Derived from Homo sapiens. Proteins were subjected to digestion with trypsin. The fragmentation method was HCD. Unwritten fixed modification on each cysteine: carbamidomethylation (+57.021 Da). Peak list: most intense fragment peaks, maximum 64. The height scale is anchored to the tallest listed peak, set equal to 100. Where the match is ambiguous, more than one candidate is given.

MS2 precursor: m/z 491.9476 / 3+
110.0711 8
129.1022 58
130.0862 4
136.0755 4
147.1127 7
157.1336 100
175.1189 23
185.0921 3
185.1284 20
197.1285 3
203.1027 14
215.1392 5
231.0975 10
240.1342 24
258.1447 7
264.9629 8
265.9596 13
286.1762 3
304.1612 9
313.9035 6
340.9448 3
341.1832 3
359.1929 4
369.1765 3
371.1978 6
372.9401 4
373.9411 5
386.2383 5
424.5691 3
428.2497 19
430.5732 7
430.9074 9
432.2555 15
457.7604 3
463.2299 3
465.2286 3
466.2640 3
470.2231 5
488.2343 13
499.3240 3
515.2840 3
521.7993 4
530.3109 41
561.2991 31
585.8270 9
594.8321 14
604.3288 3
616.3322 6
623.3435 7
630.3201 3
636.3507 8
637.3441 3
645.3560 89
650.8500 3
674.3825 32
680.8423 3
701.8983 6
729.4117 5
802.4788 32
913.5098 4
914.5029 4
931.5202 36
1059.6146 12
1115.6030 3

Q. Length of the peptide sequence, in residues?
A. 12 amino acid residues.

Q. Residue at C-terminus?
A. Arginine (R)

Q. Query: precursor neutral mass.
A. Using (m/z − 1.00728) × 3, the mass is 1472.821 Da.

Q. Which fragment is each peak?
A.
175.1189 y1 +R
304.1612 y2 +E
432.2555 y3 +K
561.2991 y4 +E
674.3825 y5 +I
802.4788 y6 +K
931.5202 y7 +E
466.2640 y7++
1059.6146 y8 +K
530.3109 y8++
594.8321 y9++ +E
645.3560 y10++ +T
430.5732 y10+++
701.8983 y11++ +I
185.1284 b2 +AI
286.1762 b3 +T
913.5098 y7-H2O
585.8270 y9-H2O++
636.3507 y10-H2O++
157.1336 a2
197.1285 int. IT-H2O
203.1027 int. TE-CO
215.1392 int. IT
231.0975 int. TE
240.1342 int. EK-H2O
258.1447 int. EK
341.1832 int. TEK-H2O
359.1929 int. TEK
386.2383 int. KEK
488.2343 int. TEKE
499.3240 int. KEKI
515.2840 int. EKEK
430.9074 y10+++ iso1

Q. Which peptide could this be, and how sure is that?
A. AITEKEKIEKER
Reliability: very high, 99%